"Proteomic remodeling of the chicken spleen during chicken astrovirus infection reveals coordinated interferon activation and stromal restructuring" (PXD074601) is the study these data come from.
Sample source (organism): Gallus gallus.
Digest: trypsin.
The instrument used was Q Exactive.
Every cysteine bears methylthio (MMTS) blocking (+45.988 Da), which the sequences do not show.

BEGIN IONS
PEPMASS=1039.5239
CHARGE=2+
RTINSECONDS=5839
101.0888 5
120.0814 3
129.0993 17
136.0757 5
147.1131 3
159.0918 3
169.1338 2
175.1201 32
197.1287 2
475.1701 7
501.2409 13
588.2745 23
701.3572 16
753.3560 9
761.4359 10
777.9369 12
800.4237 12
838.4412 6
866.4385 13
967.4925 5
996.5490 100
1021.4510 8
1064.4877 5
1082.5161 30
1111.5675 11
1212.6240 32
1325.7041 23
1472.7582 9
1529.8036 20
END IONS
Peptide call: KYEQGFITDPVVLSPNDR - high
Modified residues: none
Elemental formula: C93H144N24O30
Mass error: -7.1 ppm
Bond coverage: 11 of 17
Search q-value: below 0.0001
Neutral mass: 2077.033 Da
Annotation: Imm-F = 120.0814; Imm-Y = 136.0757; internal PV-28 = 169.1338; y1 = 175.1201; internal PV = 197.1287; y4 = 501.2409; y5 = 588.2745; y6 = 701.3572; b6 = 753.3560; y7 = 800.4237; a7 = 838.4412; b7 = 866.4385; b8 = 967.4925; y9 = 996.5490; b9 = 1082.5161; y10 = 1111.5675; y11 = 1212.6240; y12 = 1325.7041; y13 = 1472.7582; y14 = 1529.8036